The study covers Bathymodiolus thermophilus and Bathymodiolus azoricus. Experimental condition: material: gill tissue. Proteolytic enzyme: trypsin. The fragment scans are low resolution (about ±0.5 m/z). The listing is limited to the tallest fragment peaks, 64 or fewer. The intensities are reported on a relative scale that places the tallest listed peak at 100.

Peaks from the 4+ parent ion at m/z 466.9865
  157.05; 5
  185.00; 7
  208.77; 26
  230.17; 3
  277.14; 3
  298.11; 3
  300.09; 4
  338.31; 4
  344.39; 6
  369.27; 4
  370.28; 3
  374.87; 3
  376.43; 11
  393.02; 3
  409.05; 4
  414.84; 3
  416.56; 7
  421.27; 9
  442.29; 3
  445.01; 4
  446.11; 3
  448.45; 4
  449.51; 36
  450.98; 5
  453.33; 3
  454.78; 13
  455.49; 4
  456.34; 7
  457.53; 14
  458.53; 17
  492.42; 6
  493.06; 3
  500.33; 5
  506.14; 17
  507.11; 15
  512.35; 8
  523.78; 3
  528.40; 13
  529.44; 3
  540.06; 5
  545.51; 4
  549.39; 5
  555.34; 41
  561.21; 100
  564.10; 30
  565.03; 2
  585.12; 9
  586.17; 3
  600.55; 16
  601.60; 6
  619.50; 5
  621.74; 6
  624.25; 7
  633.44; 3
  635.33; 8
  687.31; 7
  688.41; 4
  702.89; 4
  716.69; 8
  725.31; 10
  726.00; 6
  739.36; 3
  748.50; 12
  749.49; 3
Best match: ALM[Oxidation]EYDNDLRPDLRK (prob. 99%)
Modifications: oxidation on M3 | Molecular formula: C79H129N23O27S | Intensity explained: 38% | Cleavages seen: 5 of 14 | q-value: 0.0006 | Precursor neutral mass: 1863.917 Da | Order taken from the database: A1-L2, M3-Y5, N7-D8, L9-D12, L13-K15
Annotation: [(185.00, "b2"), (208.77, "y3++"), (376.43, "y9+++"), (449.51, "y7++"), (561.21, "y13+++"), (564.10, "y9++"), (624.25, "b5"), (725.31, "b12++"), (739.36, "b6")]